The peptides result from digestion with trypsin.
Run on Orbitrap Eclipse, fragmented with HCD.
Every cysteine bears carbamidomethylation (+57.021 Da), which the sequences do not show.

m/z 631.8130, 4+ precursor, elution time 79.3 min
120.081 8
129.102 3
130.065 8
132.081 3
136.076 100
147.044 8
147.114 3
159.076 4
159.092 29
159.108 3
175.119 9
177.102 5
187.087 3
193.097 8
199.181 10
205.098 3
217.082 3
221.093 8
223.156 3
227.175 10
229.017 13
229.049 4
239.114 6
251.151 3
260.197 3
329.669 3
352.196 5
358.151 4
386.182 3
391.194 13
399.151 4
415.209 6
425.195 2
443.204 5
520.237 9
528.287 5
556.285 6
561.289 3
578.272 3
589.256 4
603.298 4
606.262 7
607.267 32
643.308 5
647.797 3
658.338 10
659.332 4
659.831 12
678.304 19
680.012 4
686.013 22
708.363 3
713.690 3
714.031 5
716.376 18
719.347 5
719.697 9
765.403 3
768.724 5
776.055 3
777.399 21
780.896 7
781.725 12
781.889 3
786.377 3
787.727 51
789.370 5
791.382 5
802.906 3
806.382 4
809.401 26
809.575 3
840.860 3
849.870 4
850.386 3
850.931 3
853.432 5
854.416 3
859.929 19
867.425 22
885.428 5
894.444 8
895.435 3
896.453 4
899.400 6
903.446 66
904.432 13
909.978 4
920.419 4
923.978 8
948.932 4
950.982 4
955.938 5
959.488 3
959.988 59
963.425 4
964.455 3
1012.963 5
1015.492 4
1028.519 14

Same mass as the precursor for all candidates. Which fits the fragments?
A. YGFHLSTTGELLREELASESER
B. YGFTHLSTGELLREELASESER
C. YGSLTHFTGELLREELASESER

Choose B, YGFTHLSTGELLREELASESER. Series b and y, matched ions: 23 for A, 28 for B and 22 for C.

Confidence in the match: secure, 99%
Interpreted peaks: 136.076 imm(Y), 903.446 y16(2+), 959.988 y17(2+), 787.727 y21(3+), 607.267 y5, 809.401 y14(2+), 686.013 y18(3+), 867.425 b15(2+), 859.929 y15(2+), 678.304 y6, 716.376 y12(2+), 1028.519 y18(2+), 391.194 y3, 659.831 y11(2+), 199.181 int LL-28, 227.175 int LL, 175.119 y1, 719.697 y19(3+), 520.237 y4, 120.081 imm(F), 894.444 y16-18(2+), 923.978 b16(2+), 193.097 a2, 221.093 b2, 780.896 y13(2+), 606.262 b5, 239.114 int TH, 443.204 int GFTH, 177.102 int GF-28, 768.724 y20(3+), 352.196 int THL, 719.347 b6, 791.382 y7, 159.076 int TG, 589.256 y5-18, 950.982 b17-17(2+), 603.298 y10(2+), 806.382 b7, 959.488 b17(2+), 205.098 int GF, 850.931 y15-18(2+), 251.151 int HL, 223.156 int HL-28, 217.082 int SE, 964.455 b9, 802.906 b14(2+), 578.272 a5, 386.182 int FTH